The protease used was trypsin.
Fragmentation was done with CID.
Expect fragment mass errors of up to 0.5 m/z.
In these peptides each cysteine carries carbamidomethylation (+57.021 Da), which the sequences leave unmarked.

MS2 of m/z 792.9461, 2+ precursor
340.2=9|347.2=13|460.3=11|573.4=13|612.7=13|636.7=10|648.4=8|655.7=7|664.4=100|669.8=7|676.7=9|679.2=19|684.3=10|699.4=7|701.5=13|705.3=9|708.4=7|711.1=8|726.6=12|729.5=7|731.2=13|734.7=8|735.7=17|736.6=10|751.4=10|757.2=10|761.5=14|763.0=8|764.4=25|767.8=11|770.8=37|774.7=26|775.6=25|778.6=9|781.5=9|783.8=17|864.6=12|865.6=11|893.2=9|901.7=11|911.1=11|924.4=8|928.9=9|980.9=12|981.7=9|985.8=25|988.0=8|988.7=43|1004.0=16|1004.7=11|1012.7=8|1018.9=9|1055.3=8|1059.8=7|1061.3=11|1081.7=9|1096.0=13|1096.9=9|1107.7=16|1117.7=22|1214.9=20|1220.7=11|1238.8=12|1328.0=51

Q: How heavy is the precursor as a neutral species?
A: A neutral mass of 1583.878 Da follows from (m/z − 1.00728) × 2.

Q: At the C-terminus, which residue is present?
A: Residue: lysine (K).

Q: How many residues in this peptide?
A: 14 residues long.

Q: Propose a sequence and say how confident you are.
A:
1. EQPLESISQLILSK (prob. 0.99)

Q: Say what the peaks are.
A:
664.4: y12(2+)
1328.0: y12
988.7: y9
1117.7: y10
1107.7: b10-H2O
347.2: y3
573.4: y5
701.5: y6
1238.8: b11
901.7: y8
1220.7: b11-H2O
460.3: y4
684.3: b6
1012.7: b9
655.7: y12-H2O(2+)

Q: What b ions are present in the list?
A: b6, b9 and b11.